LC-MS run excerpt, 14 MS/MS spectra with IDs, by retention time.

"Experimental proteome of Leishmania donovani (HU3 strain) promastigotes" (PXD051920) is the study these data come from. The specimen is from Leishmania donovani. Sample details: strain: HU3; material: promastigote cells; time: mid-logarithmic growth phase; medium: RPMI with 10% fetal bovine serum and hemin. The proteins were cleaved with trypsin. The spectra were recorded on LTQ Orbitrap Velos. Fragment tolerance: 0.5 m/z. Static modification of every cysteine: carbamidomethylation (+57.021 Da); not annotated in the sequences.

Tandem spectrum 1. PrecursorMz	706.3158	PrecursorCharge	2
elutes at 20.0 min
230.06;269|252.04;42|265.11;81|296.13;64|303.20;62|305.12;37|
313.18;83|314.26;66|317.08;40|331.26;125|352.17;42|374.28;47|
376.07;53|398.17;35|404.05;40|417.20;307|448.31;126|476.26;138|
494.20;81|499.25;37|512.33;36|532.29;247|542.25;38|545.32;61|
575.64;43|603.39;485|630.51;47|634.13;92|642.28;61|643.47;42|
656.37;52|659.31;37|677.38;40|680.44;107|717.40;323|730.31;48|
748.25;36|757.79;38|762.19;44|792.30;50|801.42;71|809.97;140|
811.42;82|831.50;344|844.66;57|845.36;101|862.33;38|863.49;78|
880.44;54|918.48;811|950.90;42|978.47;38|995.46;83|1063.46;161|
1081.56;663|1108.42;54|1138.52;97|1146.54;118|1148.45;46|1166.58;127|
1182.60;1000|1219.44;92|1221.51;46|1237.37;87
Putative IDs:
1) TQTYSNNADNQR | almost certain, 99%
Protein match: Heat shock 70 kDa protein (CGC20_5105, A0A3S7WZX1)
Marked peaks: 1182.60 is y10, 918.48 is y8, 1081.56 is y9, 603.39 is y5, 831.50 is y7, 717.40 is y6, 417.20 is y3, 230.06 is b2, 532.29 is y4, 1063.46 is y9-H2O, 476.26 is b4-H2O, 331.26 is b3, 995.46 is b9, 313.18 is b3-H2O, 494.20 is b4, 863.49 is b8-NH3, 880.44 is b8, 792.30 is b7-NH3, 677.38 is b6-H2O, 978.47 is b9-NH3

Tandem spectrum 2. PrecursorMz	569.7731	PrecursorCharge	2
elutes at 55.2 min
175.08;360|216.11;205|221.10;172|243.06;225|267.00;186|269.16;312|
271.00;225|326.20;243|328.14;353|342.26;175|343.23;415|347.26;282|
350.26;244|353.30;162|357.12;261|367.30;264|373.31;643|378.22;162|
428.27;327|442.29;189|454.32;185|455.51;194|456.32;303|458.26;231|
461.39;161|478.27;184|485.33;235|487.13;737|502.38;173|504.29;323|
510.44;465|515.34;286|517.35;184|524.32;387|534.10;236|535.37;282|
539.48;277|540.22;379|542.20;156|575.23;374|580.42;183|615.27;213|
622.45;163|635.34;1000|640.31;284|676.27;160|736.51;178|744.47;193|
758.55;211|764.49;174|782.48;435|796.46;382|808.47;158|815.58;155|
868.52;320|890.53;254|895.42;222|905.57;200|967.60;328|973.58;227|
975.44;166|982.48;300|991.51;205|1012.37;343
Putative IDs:
1) GNANFQCLSK | almost certain, 99%
Marked peaks: 635.34 is y5, 782.48 is y6, 967.60 is y8, 504.29 is b5, 347.26 is y3, 357.12 is b4, 243.06 is b3, 615.27 is b6-NH3, 905.57 is b8, 975.44 is b9-NH3

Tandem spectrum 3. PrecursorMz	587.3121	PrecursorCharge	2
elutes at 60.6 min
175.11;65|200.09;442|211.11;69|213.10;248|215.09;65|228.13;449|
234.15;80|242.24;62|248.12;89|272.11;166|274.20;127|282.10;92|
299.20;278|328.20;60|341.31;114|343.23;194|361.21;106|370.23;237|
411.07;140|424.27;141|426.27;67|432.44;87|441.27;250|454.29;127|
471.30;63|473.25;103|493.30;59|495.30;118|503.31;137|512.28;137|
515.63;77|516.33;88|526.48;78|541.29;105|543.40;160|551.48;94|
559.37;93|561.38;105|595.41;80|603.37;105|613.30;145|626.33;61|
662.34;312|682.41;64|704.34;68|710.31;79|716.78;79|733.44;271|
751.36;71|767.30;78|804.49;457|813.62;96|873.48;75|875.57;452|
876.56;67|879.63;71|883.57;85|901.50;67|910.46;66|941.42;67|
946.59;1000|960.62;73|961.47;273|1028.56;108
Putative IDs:
1) NIAAAATEADVK | almost certain, 99%
Marked peaks: 946.59 is y10, 804.49 is y8, 875.57 is y9, 228.13 is b2, 200.09 is a2, 662.34 is y6, 299.20 is b3, 733.44 is y7, 441.27 is b5, 370.23 is b4, 343.23 is y3-H2O, 543.40 is y5-H2O, 613.30 is b7, 424.27 is b5-NH3, 512.28 is b6, 495.30 is b6-NH3, 361.21 is y3, 561.38 is y5, 282.10 is b3-NH3, 595.41 is b7-H2O, 211.11 is b2-NH3, 876.56 is y9 13C, 910.46 is b10-H2O

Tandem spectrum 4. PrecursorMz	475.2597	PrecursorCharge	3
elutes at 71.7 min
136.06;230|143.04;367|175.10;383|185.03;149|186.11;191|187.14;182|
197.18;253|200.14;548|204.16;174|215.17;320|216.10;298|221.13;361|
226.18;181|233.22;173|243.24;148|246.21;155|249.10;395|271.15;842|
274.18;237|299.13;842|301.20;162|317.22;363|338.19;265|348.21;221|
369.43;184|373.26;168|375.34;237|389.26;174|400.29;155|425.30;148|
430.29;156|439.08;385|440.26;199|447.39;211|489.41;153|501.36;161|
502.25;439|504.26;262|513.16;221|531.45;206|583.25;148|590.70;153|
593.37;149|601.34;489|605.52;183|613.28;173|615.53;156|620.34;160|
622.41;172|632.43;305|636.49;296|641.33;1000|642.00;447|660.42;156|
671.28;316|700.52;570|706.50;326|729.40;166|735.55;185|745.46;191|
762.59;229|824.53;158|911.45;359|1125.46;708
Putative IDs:
1) AAGVTISDSPAHLGK | almost certain, 99%
Marked peaks: 641.33 is y13^2+, 299.13 is b4, 1125.46 is y11, 200.14 is b3, 143.04 is b2, 317.22 is y3, 911.45 is y9, 513.16 is b6 or y10^2+, 447.39 is y9-H2O^2+, 186.11 is y2-H2O, 204.16 is y2, 613.28 is y12^2+, 622.41 is y6, 824.53 is y8, 400.29 is b5

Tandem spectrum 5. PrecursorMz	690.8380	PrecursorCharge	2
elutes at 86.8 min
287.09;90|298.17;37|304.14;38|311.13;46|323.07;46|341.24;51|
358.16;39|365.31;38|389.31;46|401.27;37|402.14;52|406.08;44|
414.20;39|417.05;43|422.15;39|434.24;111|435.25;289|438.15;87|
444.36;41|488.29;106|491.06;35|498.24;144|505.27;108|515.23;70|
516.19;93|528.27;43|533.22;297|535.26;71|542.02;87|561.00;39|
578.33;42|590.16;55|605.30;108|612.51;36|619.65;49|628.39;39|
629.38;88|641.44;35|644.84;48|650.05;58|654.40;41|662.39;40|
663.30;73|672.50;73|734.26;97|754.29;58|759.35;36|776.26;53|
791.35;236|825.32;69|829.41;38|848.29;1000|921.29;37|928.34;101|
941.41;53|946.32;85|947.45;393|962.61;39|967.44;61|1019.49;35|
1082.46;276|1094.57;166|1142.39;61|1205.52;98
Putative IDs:
1) TGQFVGGEAVMER | almost certain, 99%
Marked peaks: 848.29 is y8, 947.45 is y9, 533.22 is b5, 435.25 is y3, 791.35 is y7, 1094.57 is y10, 434.24 is b4, 605.30 is y5, 505.27 is a5, 928.34 is b10-H2O, 1205.52 is y11-NH3, 734.26 is y6, 516.19 is b5-NH3, 287.09 is b3, 629.38 is b7-H2O, 946.32 is b10, 515.23 is b5-H2O, 590.16 is b6, 776.26 is b8, 406.08 is a4, 829.41 is b9-H2O, 304.14 is y2, 759.35 is b8-NH3

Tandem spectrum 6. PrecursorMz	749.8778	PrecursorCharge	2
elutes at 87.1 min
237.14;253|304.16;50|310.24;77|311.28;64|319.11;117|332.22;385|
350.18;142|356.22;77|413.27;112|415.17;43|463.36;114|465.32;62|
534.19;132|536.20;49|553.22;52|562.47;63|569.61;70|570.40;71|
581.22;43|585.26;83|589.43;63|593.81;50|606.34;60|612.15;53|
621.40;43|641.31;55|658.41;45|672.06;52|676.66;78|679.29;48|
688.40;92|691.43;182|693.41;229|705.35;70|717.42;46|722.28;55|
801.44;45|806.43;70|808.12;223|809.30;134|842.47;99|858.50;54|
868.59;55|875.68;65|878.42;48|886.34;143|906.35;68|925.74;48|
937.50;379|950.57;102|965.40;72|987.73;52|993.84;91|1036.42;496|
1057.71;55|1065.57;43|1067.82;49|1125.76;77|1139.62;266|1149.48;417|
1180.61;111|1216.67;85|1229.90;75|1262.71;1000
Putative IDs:
1) HVLIVEDVCDSGR | almost certain, 99%
Marked peaks: 1262.71 is y11, 1036.42 is y9, 1149.48 is y10, 332.22 is b3-H2O, 937.50 is y8, 237.14 is b2, 693.41 is y6, 691.43 is b6, 350.18 is b3, 319.11 is y3, 463.36 is b4, 1180.61 is b10, 806.43 is b7, 562.47 is b5, 1065.57 is b9

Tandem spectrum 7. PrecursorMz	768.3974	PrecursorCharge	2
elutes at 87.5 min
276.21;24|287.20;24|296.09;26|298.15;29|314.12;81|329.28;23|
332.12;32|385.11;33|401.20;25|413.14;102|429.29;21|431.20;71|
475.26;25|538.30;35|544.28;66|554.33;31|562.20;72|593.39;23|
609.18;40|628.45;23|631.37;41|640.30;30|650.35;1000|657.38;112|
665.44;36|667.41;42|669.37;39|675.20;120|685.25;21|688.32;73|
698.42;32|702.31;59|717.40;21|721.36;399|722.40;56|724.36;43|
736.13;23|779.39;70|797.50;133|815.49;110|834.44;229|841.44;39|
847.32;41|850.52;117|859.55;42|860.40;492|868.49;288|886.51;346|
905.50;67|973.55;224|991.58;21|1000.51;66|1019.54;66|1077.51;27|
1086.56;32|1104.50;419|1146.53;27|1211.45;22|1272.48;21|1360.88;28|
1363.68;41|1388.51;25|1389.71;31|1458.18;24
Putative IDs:
1) AVASTSNALAPYTGGR | highly likely, 90%
Marked peaks: 650.35 is y6, 721.36 is y7, 886.51 is b10, 868.49 is b10-H2O, 834.44 is y8, 797.50 is b9-H2O, 815.49 is b9, 413.14 is b5-NH3, 905.50 is y9, 1019.54 is y10, 702.31 is b8, 722.40 is y7 13C, 631.37 is b7, 1146.53 is b12, 329.28 is b4, 685.25 is b8-NH3

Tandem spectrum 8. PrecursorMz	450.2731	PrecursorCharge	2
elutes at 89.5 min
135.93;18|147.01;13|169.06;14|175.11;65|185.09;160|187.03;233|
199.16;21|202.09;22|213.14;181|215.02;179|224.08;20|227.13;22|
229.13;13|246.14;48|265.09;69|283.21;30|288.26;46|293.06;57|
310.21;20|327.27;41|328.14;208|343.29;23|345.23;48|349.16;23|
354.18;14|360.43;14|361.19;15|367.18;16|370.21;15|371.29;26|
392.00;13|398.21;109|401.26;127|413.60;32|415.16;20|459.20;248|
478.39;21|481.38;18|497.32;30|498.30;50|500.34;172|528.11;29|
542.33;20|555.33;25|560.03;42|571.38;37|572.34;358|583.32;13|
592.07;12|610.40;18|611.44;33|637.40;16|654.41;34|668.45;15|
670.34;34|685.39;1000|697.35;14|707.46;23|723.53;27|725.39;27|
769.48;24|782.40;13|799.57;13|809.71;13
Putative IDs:
1) DVLLNVAR | almost certain, 99%
Protein match: T-complex protein 1 subunit alpha (CGC20_35015, A0A3Q8IJL9)
Marked peaks: 685.39 is y6, 572.34 is y5, 459.20 is y4, 187.03 is a2, 328.14 is b3, 215.02 is b2, 175.11 is y1, 345.23 is y3, 246.14 is y2, 327.27 is y3-H2O, 654.41 is b6, 725.39 is b7, 343.29 is y6^2+, 707.46 is b7-H2O, 310.21 is b3-H2O

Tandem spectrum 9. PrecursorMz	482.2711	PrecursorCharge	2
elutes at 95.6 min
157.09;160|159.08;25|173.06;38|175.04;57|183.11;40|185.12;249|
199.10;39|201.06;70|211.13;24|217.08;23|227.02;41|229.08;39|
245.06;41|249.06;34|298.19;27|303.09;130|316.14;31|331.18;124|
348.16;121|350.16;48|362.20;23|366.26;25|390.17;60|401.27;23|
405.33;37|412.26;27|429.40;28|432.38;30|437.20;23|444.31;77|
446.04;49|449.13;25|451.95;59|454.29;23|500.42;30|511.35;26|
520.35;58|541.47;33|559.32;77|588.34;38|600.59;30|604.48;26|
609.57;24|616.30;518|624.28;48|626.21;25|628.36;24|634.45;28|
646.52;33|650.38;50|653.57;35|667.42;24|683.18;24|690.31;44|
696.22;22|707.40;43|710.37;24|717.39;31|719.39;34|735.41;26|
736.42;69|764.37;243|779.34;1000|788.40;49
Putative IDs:
1) ALYGDLGVR | almost certain, 99%
Marked peaks: 779.34 is y7, 616.30 is y6, 185.12 is b2, 157.09 is a2 or y1-H2O, 331.18 is y3, 348.16 is b3, 444.31 is y4, 559.32 is y5, 175.04 is y1, 690.31 is b7

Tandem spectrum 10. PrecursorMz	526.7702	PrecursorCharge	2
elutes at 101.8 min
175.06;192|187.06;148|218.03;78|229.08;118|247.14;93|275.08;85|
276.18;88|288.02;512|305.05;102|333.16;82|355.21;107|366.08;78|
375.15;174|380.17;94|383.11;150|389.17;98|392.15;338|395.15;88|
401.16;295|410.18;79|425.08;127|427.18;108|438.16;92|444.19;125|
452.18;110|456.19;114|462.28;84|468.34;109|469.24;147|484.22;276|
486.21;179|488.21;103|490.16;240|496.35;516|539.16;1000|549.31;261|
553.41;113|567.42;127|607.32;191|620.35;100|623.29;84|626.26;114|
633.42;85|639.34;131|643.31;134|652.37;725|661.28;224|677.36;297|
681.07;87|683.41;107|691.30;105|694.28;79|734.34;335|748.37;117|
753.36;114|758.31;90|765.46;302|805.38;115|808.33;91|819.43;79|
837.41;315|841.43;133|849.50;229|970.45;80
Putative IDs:
1) DGDLLFSSAK | almost certain, 99%
Protein match: Eukaryotic translation initiation factor 3 subunit I (CGC20_27965, A0A3S7XBB2)
Marked peaks: 539.16 is y5, 652.37 is y6, 288.02 is b3, 392.15 is y4, 765.46 is y7, 401.16 is b4, 661.28 is b6, 375.15 is y4-NH3, 383.11 is b4-H2O, 469.24 is y9^2+, 643.31 is b6-H2O, 748.37 is b7 or y7-NH3, 305.05 is y3, 218.03 is y2

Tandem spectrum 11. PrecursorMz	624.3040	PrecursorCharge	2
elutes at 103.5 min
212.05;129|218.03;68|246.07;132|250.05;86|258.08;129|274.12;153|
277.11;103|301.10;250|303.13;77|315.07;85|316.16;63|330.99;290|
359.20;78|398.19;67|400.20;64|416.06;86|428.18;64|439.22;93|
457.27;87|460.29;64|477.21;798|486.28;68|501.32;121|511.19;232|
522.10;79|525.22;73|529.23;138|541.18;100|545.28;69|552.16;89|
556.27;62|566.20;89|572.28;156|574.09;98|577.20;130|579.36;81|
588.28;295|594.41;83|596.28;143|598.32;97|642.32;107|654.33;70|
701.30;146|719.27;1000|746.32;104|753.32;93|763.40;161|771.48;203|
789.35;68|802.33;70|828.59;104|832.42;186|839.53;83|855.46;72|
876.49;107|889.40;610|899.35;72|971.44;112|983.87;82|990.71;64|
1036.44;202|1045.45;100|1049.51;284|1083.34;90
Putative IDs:
1) TPCGLLEGMNR | almost certain, 99%
Marked peaks: 719.27 is y6, 477.21 is y4, 889.40 is y8, 588.28 is y5-H2O, 1049.51 is y9, 511.19 is b5-H2O, 771.48 is b7, 832.42 is y7, 701.30 is y6-H2O, 529.23 is b5, 642.32 is b6, 1045.45 is a10, 753.32 is b7-H2O, 416.06 is b4, 359.20 is b3, 525.22 is y9^2+, 398.19 is b4-H2O, 460.29 is y4-NH3

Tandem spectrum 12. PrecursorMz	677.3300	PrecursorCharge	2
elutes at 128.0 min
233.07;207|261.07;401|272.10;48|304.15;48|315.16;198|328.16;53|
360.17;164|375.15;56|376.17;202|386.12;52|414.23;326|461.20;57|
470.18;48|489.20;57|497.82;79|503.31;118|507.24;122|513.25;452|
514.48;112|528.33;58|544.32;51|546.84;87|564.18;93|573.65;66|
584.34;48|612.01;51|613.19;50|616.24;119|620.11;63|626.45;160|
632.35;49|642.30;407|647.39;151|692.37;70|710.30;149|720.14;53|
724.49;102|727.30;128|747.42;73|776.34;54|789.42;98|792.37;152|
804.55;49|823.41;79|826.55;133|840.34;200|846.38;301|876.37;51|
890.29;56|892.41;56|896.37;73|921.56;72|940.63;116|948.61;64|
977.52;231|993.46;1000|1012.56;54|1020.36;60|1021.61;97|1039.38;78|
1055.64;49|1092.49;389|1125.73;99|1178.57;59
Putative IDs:
1) GFGDTEMLQISR | highly likely, 90%
Protein match: Alcohol_dehydrogenase_GroES-like_domain/Zinc-bind ing_dehydrogenase_putative/Pfam:PF08240/Pfam:PF00107/Pfam:P F13602 (CGC20_25565, A0A504XXP6)
Marked peaks: 1092.49 is y9, 977.52 is y8, 710.30 is a7, 616.24 is y5, 503.31 is y4, 546.84 is y9^2+, 823.41 is a8, 747.42 is y6, 461.20 is b5-NH3, 489.20 is y8^2+, 375.15 is y3, 876.37 is y7

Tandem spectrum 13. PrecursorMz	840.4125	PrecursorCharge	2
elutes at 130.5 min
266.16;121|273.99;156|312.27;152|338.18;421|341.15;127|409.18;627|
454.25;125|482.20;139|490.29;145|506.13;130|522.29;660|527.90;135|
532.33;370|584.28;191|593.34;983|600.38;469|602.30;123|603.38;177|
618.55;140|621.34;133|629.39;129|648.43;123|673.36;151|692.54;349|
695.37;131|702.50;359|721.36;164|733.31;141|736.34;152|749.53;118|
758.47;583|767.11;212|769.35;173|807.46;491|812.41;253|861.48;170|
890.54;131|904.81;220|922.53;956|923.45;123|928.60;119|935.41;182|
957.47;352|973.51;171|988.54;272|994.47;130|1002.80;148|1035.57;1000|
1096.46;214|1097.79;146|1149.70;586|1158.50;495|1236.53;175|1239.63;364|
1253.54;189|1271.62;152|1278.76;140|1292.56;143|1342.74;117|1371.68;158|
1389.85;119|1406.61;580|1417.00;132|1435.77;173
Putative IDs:
1) LCQENLDDVALAYR | almost certain, 99%
Marked peaks: 1035.57 is y9, 593.34 is y5, 922.53 is y8, 522.29 is y4, 409.18 is y3, 1149.70 is y10, 758.47 is b6, 1406.61 is y12, 1158.50 is b10, 807.46 is y7, 338.18 is y2, 692.54 is y6, 988.54 is b8, 1253.54 is b11-H2O, 273.99 is b2, 1271.62 is b11, 1278.76 is y11, 923.45 is y8 13C, 1342.74 is b12

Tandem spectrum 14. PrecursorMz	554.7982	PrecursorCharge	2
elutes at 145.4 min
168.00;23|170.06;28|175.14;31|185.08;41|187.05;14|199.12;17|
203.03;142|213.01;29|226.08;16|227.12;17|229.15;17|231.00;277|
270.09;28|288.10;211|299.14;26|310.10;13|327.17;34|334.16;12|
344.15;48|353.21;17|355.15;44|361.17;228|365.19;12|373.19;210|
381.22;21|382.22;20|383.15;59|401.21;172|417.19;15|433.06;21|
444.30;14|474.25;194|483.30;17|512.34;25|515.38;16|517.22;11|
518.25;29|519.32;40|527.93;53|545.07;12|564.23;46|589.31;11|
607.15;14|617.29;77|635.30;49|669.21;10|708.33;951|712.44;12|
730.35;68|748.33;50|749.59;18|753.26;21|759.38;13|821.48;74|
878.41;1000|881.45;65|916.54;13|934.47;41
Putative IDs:
1) TEGLYALWR | almost certain, 99%
Marked peaks: 878.41 is y7, 708.33 is y5, 231.00 is b2, 361.17 is y2, 288.10 is b3, 373.19 is a4, 474.25 is y3, 401.21 is b4, 203.03 is a2, 617.29 is b6-H2O, 821.48 is y6, 730.35 is b7-H2O, 383.15 is b4-H2O, 748.33 is b7, 635.30 is b6, 344.15 is y2-NH3, 564.23 is b5, 934.47 is b8, 175.14 is y1, 213.01 is b2-H2O, 270.09 is b3-H2O